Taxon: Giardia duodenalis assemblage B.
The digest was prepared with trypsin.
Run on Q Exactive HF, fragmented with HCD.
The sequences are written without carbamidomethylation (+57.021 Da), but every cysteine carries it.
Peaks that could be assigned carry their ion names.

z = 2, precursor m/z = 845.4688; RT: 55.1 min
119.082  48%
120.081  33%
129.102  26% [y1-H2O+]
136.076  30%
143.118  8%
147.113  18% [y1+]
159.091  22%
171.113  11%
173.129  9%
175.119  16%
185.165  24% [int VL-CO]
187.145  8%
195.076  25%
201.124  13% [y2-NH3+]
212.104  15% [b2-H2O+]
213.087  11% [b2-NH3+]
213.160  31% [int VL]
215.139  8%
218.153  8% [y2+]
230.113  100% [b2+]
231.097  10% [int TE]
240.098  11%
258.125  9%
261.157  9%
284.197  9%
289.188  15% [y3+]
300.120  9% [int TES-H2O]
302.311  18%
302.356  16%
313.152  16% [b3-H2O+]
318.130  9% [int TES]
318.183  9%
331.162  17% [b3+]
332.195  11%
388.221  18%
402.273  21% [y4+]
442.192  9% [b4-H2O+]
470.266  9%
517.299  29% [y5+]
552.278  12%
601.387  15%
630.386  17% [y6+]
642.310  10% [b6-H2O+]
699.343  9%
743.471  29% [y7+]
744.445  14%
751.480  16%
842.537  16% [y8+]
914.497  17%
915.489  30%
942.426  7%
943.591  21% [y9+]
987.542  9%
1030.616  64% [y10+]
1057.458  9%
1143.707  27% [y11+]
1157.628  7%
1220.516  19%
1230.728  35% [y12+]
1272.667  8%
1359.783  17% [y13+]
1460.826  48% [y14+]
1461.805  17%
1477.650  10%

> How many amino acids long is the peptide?
Number of residues: 16.

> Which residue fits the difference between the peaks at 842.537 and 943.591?
Subtraction gives 101.054, which matches the residue mass of threonine (T) (101.048).

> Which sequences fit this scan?
- TQTESLSTVLIDLAAK [0.99]